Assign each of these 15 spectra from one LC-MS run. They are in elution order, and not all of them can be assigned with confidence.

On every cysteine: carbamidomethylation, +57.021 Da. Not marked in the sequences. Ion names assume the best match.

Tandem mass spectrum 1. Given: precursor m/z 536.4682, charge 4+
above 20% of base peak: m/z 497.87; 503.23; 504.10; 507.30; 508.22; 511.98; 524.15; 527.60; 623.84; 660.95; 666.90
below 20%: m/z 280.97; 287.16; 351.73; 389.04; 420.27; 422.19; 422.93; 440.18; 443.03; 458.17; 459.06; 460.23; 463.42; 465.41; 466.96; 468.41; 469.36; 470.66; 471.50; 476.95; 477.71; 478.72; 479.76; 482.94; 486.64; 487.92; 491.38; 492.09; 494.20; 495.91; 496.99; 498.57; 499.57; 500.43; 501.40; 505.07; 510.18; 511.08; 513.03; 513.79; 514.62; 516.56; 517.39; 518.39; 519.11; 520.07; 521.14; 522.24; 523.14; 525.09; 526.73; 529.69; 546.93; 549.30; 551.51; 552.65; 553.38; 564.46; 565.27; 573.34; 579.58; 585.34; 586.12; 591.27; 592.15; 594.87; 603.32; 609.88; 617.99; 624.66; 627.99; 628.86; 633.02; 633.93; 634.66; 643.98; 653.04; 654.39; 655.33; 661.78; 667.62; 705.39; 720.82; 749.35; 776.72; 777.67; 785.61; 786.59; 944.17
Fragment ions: 389.04 -> b4 | 420.27 -> y7++ | 458.17 -> b5-H3PO4 | 511.98 -> p-H3PO4++++ | 524.15 -> b14+++ | 529.69 -> y14+++ | 573.34 -> y5 | 585.34 -> y15+++ | 603.32 -> b12-H3PO4++ | 623.84 -> y16+++ or y11-H2O++ | 666.90 -> y17+++
Suggested sequence: GSEDS[Phospho]PPKHSSNHESHSSR at M+1, 0.55

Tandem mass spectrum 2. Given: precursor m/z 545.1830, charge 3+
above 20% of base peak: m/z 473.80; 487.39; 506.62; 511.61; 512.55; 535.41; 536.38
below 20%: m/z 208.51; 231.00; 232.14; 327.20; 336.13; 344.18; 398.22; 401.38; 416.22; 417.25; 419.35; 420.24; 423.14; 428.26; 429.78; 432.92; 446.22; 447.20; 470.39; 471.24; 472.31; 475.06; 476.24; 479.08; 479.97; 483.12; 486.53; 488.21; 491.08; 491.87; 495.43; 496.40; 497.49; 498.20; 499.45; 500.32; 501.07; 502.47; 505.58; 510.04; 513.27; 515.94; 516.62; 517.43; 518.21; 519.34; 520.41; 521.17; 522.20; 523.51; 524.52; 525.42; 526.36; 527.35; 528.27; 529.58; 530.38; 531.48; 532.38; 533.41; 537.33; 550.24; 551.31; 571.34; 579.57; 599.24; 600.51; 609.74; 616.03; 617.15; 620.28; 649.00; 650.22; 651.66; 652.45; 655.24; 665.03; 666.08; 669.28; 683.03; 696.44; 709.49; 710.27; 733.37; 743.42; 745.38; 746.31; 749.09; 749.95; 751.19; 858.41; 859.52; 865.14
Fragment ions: 327.20 -> y7-H3PO4++ | 416.22 -> y4 | 491.08 -> b9++ | 512.55 -> p-H3PO4+++ | 519.34 -> b10++
Suggested sequence: SGYSS[Phospho]PGS[Phospho]PGT[Phospho]PGSR, 0.50 / SGYSS[Phospho]PGS[Phospho]PGTPGS[Phospho]R, 0.20 / SGYS[Phospho]SPGS[Phospho]PGT[Phospho]PGSR, 0.05 / SGYSS[Phospho]PGSPGT[Phospho]PGS[Phospho]R, 0.05
Too few site-determining ions to place the modification firmly.

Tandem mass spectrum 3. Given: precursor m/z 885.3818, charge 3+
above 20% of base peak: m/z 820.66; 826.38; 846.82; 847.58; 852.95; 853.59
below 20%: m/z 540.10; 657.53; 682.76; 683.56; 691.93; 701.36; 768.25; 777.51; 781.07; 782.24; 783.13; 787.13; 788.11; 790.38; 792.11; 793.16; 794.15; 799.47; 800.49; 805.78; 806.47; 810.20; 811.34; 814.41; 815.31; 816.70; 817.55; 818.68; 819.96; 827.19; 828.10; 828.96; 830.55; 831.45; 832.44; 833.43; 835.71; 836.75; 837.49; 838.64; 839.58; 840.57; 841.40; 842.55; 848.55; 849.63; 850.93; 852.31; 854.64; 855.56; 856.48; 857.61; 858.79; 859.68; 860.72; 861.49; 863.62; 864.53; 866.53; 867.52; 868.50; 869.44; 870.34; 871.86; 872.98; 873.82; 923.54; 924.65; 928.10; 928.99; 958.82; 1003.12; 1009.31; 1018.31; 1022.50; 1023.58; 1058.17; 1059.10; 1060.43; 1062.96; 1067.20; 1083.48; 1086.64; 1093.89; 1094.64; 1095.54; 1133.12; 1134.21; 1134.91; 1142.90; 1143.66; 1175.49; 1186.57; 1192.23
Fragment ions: 657.53 -> b12++ | 691.93 -> b13-H3PO4++ | 852.95 -> p-H3PO4+++ | 866.53 -> y14++ | 1022.50 -> b10 | 1023.58 -> b10 isotope | 1142.90 -> b21-H3PO4++
Suggested sequence: AKTDHGAEIVYKS[Phospho]PVVS[Phospho]GDTS[Phospho]PR, 0.20 / AKTDHGAEIVY[Phospho]KS[Phospho]PVVSGDTS[Phospho]PR, 0.15 / AKTDHGAEIVYKS[Phospho]PVVSGDT[Phospho]S[Phospho]PR, 0.05
Too few site-determining ions to place the modification firmly.

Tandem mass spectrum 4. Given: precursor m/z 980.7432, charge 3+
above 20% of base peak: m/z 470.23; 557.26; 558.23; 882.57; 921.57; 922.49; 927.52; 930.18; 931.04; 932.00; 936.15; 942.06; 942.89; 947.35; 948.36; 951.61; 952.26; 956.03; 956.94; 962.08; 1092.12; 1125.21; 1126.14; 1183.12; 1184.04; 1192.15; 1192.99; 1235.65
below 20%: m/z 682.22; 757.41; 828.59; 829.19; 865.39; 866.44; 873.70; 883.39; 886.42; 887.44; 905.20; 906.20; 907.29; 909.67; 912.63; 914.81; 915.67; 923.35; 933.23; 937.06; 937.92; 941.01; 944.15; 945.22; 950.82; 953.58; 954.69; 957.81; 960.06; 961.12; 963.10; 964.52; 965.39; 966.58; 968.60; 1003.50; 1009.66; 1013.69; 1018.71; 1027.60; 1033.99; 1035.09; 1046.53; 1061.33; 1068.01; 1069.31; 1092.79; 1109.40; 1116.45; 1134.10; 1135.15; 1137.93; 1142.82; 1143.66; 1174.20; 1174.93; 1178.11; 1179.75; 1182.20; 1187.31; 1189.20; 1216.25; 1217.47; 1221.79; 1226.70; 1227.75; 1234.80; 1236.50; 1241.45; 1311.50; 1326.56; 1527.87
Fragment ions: 470.23 -> y4 | 557.26 -> y5 | 558.23 -> y5 isotope | 757.41 -> y7 | 886.42 -> y8 | 942.06 -> y24+++ | 947.35 -> p-H3PO4+++ | 952.26 -> y17-H3PO4++ | 1027.60 -> b17++ or y18-H2O++ | 1092.12 -> b18++ or y19-H2O++ | 1143.66 -> y10 | 1183.12 -> b20-H2O++ | 1192.15 -> b20++ | 1234.80 -> b22-H3PO4++ | 1235.65 -> b21++ | 1326.56 -> b11
Suggested sequence: DHFPIEEAEEEDTSS[Phospho]QEESISPTPR at M+1, 0.35 / DHFPIEEAEEEDTS[Phospho]SQEESISPTPR at M+1, 0.35 / DHFPIEEAEEEDT[Phospho]SSQEESISPTPR at M+1, 0.30
Too few site-determining ions to place the modification firmly.

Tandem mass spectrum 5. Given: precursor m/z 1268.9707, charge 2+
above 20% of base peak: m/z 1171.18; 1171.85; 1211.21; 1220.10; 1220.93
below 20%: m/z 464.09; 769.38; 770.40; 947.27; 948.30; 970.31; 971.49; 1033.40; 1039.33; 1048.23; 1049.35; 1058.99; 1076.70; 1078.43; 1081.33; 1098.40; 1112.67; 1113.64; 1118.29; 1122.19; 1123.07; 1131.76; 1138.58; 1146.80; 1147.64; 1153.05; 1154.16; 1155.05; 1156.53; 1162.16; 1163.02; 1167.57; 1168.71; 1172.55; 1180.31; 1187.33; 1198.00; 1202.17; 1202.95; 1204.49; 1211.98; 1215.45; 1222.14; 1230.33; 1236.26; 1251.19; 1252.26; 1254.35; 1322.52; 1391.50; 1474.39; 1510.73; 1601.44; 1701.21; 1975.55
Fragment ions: 1112.67 -> y17++ | 1167.57 -> b10-H3PO4 | 1168.71 -> b10-H3PO4 isotope | 1220.10 -> p-H3PO4++ | 1254.35 -> y10-H2O | 1322.52 -> b11 | 1391.50 -> b12-H3PO4
Suggested sequence: IAELEEERS[Phospho]QGS[Phospho]TSNS[Phospho]DWMK, 0.35 / IAELEEERS[Phospho]QGS[Phospho]TS[Phospho]NSDWMK, 0.35 / IAELEEERS[Phospho]QGSTS[Phospho]NS[Phospho]DWMK, 0.05 / IAELEEERS[Phospho]QGS[Phospho]T[Phospho]SNSDWMK, 0.05
Too few site-determining ions to place the modification firmly.

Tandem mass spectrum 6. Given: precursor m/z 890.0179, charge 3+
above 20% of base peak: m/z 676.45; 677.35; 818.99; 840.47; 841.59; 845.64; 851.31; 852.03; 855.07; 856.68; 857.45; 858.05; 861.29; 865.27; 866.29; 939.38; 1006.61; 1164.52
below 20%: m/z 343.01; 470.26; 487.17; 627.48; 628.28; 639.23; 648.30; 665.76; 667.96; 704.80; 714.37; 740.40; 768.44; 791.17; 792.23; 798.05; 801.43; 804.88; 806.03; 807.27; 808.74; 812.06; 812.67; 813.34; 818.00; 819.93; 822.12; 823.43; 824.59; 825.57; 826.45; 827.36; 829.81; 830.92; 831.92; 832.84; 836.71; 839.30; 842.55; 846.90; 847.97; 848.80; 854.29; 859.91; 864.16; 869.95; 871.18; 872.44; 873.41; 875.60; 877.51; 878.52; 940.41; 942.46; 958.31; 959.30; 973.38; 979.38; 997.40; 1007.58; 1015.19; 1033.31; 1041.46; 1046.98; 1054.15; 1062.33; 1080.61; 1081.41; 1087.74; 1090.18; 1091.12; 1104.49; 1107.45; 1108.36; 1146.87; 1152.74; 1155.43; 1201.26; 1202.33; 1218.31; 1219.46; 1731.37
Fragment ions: 487.17 -> y8++ | 639.23 -> b5-H2O or y16+++ | 648.30 -> y5 | 676.45 -> y12++ | 801.43 -> y14-H2O++ | 804.88 -> b13++ | 839.30 -> b14-H2O++ | 847.97 -> b15-H3PO4++ | 854.29 -> a7 | 857.45 -> p-H3PO4+++ | 865.27 -> b7-NH3 | 973.38 -> y8 | 1006.61 -> y17++ | 1090.18 -> y18++ | 1155.43 -> b20-H3PO4++ | 1219.46 -> b10-H3PO4
Suggested sequence: ECSLS[Phospho]PKS[Phospho]TS[Phospho]PPPSPEVWAESR, 0.20 / ECSLS[Phospho]PKST[Phospho]S[Phospho]PPPSPEVWAESR, 0.15 / ECSLS[Phospho]PKSTS[Phospho]PPPS[Phospho]PEVWAESR, 0.10 / ECS[Phospho]LS[Phospho]PKSTS[Phospho]PPPSPEVWAESR, 0.05
Too few site-determining ions to place the modification firmly.

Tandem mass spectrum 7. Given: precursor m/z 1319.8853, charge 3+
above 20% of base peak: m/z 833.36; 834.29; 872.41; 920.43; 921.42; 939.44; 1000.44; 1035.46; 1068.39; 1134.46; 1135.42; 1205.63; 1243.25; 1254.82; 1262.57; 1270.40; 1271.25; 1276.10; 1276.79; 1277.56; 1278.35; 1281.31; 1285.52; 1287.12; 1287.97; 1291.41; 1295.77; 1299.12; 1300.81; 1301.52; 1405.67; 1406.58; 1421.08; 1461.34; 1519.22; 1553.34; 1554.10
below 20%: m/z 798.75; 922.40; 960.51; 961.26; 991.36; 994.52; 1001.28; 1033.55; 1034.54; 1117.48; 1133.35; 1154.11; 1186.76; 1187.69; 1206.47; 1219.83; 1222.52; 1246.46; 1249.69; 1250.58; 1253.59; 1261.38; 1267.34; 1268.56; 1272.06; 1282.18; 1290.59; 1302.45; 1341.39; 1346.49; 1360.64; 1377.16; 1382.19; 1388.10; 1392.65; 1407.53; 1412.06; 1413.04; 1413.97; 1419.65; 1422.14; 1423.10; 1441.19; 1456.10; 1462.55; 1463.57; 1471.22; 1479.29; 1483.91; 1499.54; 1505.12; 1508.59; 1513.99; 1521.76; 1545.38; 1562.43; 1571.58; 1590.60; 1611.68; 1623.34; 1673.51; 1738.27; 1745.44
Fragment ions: 833.36 -> y7 | 920.43 -> y8 | 921.42 -> y8 isotope | 994.52 -> y18++ | 1033.55 -> y9 | 1035.46 -> b10 | 1134.46 -> b11 | 1135.42 -> b11 isotope | 1205.63 -> b12 or b22++ | 1270.40 -> b23++ | 1276.79 -> y22++ | 1287.12 -> p-H3PO4+++ | 1405.67 -> b14 | 1406.58 -> b14 isotope | 1412.06 -> y25++ | 1519.22 -> b28++ | 1590.60 -> y28++ | 1738.27 -> y31++
Suggested sequence: APSPEPPTEEVAAET[Phospho]N[Deamidated]ST[Phospho]PDDLEAQDALSPETTEEK at M+1, 0.50 / APSPEPPTEEVAAET[Phospho]NST[Phospho]PDDLEAQ[Deamidated]DALSPETTEEK at M+1, 0.20 / APSPEPPTEEVAAETNS[Phospho]T[Phospho]PDDLEAQDALSPETTEEK at M+2, 0.10

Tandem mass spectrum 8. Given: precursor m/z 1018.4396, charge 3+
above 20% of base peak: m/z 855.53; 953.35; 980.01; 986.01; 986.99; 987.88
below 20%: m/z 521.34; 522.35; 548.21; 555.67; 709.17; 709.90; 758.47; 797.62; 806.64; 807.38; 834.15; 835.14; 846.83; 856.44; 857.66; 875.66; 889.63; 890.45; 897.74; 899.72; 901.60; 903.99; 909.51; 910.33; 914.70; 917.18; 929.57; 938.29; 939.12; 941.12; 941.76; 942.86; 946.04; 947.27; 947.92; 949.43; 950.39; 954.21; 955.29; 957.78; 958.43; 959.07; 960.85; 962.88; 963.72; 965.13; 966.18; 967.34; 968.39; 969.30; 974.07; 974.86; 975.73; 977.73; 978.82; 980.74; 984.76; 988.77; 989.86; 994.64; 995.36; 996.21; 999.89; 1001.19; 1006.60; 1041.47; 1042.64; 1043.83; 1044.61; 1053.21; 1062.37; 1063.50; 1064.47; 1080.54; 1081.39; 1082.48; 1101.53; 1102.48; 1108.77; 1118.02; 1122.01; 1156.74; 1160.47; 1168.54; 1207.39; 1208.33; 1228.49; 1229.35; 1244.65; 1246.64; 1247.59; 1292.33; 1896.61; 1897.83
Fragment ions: 521.34 -> y9++ | 806.64 -> y15-H3PO4++ or y14++ | 855.53 -> y15++ | 949.43 -> b8-H2O | 950.39 -> b8-H2O isotope | 957.78 -> b17-H3PO4++ | 967.34 -> b8 | 986.01 -> p-H3PO4+++ | 1006.60 -> b18-H3PO4++ | 1041.47 -> y9 | 1042.64 -> y9 isotope | 1062.37 -> b9-H2O | 1063.50 -> b9-H2O isotope | 1080.54 -> b9 | 1081.39 -> b9 isotope | 1208.33 -> y10 | 1246.64 -> b11-H3PO4 | 1247.59 -> b11-H3PO4 isotope
Suggested sequence: EVHDELEDLPS[Phospho]PPPPLS[Phospho]PPPTTS[Phospho]PHK, 0.80

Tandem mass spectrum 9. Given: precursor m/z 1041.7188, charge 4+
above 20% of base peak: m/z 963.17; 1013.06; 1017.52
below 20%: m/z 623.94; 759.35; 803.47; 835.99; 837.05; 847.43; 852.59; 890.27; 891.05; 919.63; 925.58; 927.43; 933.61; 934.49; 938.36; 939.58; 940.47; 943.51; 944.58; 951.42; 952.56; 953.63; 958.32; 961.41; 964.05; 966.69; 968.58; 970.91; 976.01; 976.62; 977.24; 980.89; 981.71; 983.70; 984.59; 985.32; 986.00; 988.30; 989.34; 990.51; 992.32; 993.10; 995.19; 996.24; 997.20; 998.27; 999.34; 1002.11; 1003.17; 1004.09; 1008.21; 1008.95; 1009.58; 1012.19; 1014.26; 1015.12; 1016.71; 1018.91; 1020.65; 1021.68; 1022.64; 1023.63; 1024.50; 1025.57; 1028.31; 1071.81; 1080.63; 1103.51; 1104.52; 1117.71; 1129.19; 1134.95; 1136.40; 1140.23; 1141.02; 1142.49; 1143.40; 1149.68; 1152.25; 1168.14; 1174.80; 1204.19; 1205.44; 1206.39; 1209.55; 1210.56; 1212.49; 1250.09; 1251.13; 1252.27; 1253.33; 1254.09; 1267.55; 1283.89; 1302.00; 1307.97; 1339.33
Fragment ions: 835.99 -> y21+++ | 852.59 -> b8 | 939.58 -> y15++ | 951.42 -> b9 | 966.69 -> y24+++ | 1080.63 -> b10 | 1140.23 -> y19++ | 1174.80 -> y30+++ | 1209.55 -> b11 | 1210.56 -> b11 isotope | 1253.33 -> y21++ | 1283.89 -> y33+++
Suggested sequence: GKETPEPLVEEGPQS[Phospho]PEGESQPWLTDDADQRS[Phospho]PLQR at M+1, 0.65 / GKETPEPLVEEGPQS[Phospho]PEGESQPWLT[Phospho]DDADQRSPLQR at M+1, 0.05 / GKET[Phospho]PEPLVEEGPQSPEGESQPWLTDDADQRS[Phospho]PLQR at M+1, 0.05
Too few site-determining ions to place the modification firmly.

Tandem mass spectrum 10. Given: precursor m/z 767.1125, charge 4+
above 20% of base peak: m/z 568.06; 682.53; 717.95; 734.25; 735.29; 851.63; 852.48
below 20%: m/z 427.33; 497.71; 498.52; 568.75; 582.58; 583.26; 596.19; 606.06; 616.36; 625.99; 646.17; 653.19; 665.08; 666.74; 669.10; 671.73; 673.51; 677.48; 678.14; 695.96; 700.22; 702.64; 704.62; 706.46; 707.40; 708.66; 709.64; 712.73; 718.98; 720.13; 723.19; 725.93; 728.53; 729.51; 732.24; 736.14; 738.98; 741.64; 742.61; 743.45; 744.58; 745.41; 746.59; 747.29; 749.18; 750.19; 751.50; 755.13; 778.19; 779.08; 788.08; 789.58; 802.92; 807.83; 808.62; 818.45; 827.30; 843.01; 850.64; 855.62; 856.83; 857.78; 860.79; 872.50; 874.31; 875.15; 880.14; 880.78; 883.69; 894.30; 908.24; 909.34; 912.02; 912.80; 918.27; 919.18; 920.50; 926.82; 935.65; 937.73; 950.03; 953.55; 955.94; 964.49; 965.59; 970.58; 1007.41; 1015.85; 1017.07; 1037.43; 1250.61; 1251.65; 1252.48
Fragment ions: 682.53 -> y11++ | 734.25 -> b6 | 742.61 -> p-H3PO4++++ | 851.63 -> b14++ | 920.50 -> b7 | 1250.61 -> y10
Suggested sequence: AFEEEKWDEIS[Phospho]IGSLHFQVLGPCHR at M+1, 0.25 / AFEEEKWDEISIGS[Phospho]LHFQVLGPCHR at M+1, 0.15
Too few site-determining ions to place the modification firmly.

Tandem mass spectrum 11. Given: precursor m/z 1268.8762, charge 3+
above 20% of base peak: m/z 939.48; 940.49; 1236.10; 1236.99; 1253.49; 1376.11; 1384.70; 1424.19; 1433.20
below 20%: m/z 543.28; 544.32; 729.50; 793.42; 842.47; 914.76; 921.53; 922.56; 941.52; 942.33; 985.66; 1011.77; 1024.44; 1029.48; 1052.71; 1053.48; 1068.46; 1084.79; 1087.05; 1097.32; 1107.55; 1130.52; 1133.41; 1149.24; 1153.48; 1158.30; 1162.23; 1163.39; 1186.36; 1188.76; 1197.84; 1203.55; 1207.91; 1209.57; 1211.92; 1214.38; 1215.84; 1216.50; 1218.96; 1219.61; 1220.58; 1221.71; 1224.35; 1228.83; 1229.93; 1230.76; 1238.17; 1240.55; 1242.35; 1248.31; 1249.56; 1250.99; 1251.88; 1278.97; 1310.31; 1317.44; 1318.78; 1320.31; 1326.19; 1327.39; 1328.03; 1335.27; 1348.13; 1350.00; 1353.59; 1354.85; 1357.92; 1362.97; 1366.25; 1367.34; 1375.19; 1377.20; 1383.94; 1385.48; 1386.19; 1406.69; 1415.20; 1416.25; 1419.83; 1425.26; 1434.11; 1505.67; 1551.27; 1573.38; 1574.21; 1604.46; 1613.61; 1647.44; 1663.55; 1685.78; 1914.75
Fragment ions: 543.28 -> y5 | 544.32 -> y5 isotope | 842.47 -> y8 | 921.53 -> y9-H2O | 939.48 -> y9 | 940.49 -> y9 isotope | 1029.48 -> b19++ | 1052.71 -> y10 | 1087.05 -> b20++ | 1153.48 -> y22-H3PO4++ | 1188.76 -> b23-H3PO4++ | 1215.84 -> y11 | 1236.10 -> p-H3PO4+++ | 1249.56 -> y34+++ | 1253.49 -> y23++ | 1366.25 -> y25++ | 1383.94 -> b26-H3PO4++ | 1433.20 -> b26++ | 1685.78 -> b16-NH3
Suggested sequence: GHDLS[Phospho]PLASDILTNTSGS[Phospho]MDEGDDYLPPTTPAVEK at M+1, 0.20 / GHDLS[Phospho]PLASDILTNTS[Phospho]GSMDEGDDYLPPTTPAVEK at M+1, 0.15 / GHDLS[Phospho]PLASDILTNT[Phospho]SGSMDEGDDYLPPTTPAVEK at M+1, 0.10 / GHDLSPLASDILTNTS[Phospho]GS[Phospho]MDEGDDYLPPTTPAVEK at M+1, 0.05
Too few site-determining ions to place the modification firmly.

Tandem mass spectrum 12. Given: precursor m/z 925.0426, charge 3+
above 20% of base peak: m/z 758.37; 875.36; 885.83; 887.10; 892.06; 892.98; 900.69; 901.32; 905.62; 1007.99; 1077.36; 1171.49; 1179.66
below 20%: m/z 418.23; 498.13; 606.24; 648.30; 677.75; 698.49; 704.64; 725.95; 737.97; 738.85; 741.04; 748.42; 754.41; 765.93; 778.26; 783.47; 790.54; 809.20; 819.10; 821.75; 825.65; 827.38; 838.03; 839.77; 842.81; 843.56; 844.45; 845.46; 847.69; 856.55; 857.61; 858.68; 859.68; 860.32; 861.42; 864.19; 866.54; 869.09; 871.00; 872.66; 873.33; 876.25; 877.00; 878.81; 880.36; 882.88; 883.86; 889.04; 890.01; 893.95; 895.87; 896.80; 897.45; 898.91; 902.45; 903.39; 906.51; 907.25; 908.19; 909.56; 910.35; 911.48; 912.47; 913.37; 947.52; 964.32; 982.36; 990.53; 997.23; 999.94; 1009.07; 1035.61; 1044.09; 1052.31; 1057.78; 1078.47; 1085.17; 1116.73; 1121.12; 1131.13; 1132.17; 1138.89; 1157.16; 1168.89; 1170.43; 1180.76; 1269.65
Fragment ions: 498.13 -> y4 | 748.42 -> b12++ | 758.37 -> b6 | 907.25 -> b7-H2O | 990.53 -> y8 | 1007.99 -> y17++ | 1057.78 -> y18++ | 1077.36 -> y9 | 1078.47 -> y9 isotope | 1131.13 -> y19++ | 1179.66 -> y20++ | 1269.65 -> b11-H3PO4
Suggested sequence: DLWPM[Oxidation]VS[Phospho]PEDTQSLSFSEES[Phospho]PSK at M+1, 0.45 / DLWPM[Oxidation]VS[Phospho]PEDTQSLSFSEESPS[Phospho]K at M+1, 0.20 / DLWPM[Oxidation]VS[Phospho]PEDTQSLSFS[Phospho]EESPSK at M+1, 0.10 / DLWPM[Oxidation]VSPEDTQS[Phospho]LSFSEES[Phospho]PSK at M+1, 0.05
Too few site-determining ions to place the modification firmly.

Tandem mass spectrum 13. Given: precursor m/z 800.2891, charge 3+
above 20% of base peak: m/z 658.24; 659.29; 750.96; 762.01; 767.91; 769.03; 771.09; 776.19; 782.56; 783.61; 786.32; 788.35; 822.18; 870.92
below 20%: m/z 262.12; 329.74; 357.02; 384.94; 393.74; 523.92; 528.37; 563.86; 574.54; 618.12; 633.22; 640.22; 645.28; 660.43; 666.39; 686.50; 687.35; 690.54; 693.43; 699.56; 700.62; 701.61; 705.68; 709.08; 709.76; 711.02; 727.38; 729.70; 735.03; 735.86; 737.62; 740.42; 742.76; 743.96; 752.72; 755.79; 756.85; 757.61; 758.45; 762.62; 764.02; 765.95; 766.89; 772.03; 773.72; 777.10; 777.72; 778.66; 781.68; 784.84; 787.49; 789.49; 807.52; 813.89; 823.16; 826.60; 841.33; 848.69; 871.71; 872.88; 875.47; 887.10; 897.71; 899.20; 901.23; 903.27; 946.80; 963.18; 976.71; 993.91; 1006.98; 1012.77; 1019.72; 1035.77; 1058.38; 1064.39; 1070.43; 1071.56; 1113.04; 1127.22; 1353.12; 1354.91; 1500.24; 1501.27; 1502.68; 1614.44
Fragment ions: 329.74 -> y5++ | 393.74 -> y6++ | 523.92 -> y8++ | 640.22 -> y5-H2O | 658.24 -> y5 | 659.29 -> y5 isotope | 750.96 -> b11++ | 767.91 -> p-H3PO4+++ | 781.68 -> y12++ | 786.32 -> y6 | 787.49 -> y6 isotope | 807.52 -> b12++ | 822.18 -> b13-H3PO4++ | 870.92 -> b14-H3PO4++ | 903.27 -> b7-H3PO4 | 1070.43 -> b8-H3PO4 | 1071.56 -> b8-H3PO4 isotope | 1113.04 -> b17++ | 1127.22 -> b9-H3PO4 | 1353.12 -> b10 | 1500.24 -> b11 | 1501.27 -> b11 isotope
Suggested sequence: LS[Phospho]DCS[Phospho]DYS[Phospho]GQFLQPEAWR, 0.70 / LS[Phospho]DCSDY[Phospho]S[Phospho]GQFLQPEAWR, 0.10 / LSDCS[Phospho]DY[Phospho]S[Phospho]GQFLQPEAWR, 0.05
Too few site-determining ions to place the modification firmly.

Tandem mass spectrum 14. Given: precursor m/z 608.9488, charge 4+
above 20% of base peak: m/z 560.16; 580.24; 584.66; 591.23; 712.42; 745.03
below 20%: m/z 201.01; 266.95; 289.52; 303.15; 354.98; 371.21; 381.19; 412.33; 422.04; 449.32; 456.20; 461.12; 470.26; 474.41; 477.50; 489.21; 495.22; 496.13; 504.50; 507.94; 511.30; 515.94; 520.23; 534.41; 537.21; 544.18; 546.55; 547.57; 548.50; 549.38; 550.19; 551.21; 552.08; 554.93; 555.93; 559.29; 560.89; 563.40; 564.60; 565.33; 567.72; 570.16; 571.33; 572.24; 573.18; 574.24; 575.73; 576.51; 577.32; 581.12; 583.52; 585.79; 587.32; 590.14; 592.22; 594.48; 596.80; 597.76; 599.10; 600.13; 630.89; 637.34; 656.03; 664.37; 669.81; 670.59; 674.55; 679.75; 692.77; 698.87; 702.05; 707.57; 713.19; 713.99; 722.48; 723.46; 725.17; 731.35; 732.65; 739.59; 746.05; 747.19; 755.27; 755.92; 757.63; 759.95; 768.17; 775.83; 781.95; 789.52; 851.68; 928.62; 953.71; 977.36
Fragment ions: 559.29 -> b5 | 576.51 -> y13++ | 584.66 -> p-H3PO4++++
Suggested sequence: CS[Phospho]SGSSSSGSSSGSGSS[Phospho]S[Phospho]AGGGGAGAR, 0.10 / CSS[Phospho]GSSSSGSSSGSGSS[Phospho]S[Phospho]AGGGGAGAR, 0.10 / CSSGS[Phospho]SSSGSSSGSGSS[Phospho]S[Phospho]AGGGGAGAR, 0.10 / CSSGSS[Phospho]SSGSSSGSGSS[Phospho]S[Phospho]AGGGGAGAR, 0.10
Too few site-determining ions to place the modification firmly.

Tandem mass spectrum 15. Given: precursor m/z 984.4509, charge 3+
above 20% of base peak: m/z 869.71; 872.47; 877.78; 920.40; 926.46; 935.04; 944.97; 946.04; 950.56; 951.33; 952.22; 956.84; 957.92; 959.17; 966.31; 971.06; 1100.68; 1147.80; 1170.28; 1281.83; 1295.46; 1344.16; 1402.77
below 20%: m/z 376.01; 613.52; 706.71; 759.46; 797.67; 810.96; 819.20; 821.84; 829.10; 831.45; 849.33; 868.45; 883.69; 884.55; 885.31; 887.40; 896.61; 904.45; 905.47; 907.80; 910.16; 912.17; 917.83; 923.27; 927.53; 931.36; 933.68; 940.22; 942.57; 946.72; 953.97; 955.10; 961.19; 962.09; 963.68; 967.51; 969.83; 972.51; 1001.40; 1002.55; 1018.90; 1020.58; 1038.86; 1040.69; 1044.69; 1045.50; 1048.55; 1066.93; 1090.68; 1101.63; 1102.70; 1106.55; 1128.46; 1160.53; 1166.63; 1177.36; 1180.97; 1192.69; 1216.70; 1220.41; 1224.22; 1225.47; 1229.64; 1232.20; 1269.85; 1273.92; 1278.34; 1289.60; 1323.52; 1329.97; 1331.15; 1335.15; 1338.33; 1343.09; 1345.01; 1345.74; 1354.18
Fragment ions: 759.46 -> y6 | 872.47 -> y7 | 920.40 -> y15++ | 923.27 -> b8 | 966.31 -> b17-H2O++ | 971.06 -> y16++ | 1001.40 -> y8 | 1100.68 -> y9 | 1101.63 -> y9 isotope | 1128.46 -> b11-H3PO4 or y19++ | 1160.53 -> b20++ | 1281.83 -> b22++ | 1338.33 -> b23++ | 1402.77 -> b24++
Suggested sequence: RLSNGS[Phospho]IDSTDDTS[Phospho]QIVELQELLEK at M+1, 0.15 / RLS[Phospho]NGSIDSTDDTS[Phospho]QIVELQELLEK at M+1, 0.10 / RLS[Phospho]N[Deamidated]GSIDSTDDT[Phospho]SQIVELQELLEK, 0.10 / RLSNGS[Phospho]IDS[Phospho]TDDTSQIVELQELLEK at M+1, 0.10

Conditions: The sample material stems from Mus musculus. The sample: material: hippocampus; time: 9 months of age; extract: TiO2-enriched phosphopeptides. Cleavage enzyme: trypsin. Fragmentation: CID; instrument: LTQ Orbitrap Elite. Low-resolution MS/MS; allow 0.5 m/z on fragment masses.